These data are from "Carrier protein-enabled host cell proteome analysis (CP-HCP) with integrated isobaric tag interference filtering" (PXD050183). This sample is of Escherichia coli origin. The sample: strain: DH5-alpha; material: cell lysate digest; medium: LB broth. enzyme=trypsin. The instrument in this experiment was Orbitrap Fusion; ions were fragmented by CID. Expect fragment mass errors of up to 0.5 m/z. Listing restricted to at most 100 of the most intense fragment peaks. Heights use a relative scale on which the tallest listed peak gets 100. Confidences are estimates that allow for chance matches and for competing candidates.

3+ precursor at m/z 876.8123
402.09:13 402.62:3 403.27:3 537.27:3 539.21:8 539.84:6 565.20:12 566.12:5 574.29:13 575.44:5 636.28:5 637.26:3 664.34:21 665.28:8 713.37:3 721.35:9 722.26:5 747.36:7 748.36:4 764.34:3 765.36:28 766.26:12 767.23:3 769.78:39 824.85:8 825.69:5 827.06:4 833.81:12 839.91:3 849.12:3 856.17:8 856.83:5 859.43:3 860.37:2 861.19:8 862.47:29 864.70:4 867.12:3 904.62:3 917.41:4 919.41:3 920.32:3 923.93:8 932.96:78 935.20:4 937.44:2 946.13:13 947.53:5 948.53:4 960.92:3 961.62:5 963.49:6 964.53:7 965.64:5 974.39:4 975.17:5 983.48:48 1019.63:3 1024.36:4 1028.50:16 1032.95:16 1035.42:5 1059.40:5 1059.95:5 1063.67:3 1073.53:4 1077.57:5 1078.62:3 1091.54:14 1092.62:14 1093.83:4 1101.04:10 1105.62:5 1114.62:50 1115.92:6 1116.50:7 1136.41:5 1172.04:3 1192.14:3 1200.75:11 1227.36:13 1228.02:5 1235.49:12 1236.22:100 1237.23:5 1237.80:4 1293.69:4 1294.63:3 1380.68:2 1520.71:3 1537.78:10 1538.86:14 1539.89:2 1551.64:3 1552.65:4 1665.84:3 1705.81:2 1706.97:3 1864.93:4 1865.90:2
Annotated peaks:
402.09 → b2
537.27 → a3
565.20 → b3
566.12 → b3 iso1
574.29 → y3
575.44 → y3 iso1
664.34 → b4
665.28 → b4 iso1
713.37 → y4-17
721.35 → y10^2
747.36 → b5-18
748.36 → b5-18 iso1
765.36 → b5
766.26 → b5 iso1
769.78 → y11^2
833.81 → y12^2
862.47 → b6
932.96 → y14^2
947.53 → y6-17
963.49 → b7
964.53 → y6
965.64 → y6 iso1
983.48 → y15^2
1028.50 → b16^2
1032.95 → y16^2
1073.53 → b8-18
1077.57 → y7
1078.62 → y7 iso1
1091.54 → b8
1293.69 → y9
1294.63 → y9 iso1
1537.78 → y11
1551.64 → b12
1552.65 → b12 iso1
1665.84 → y12
Interpretation: [TMT6plex]-GDYVTPTQPFSELSFRPTK[TMT6plex], probability 0.99
Chemical formula: C115[13C]8H188N26[15N]2O35
Bond coverage: 12 of 18
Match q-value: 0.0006
Organism: Escherichia coli
Observed mass: 2627.415 Da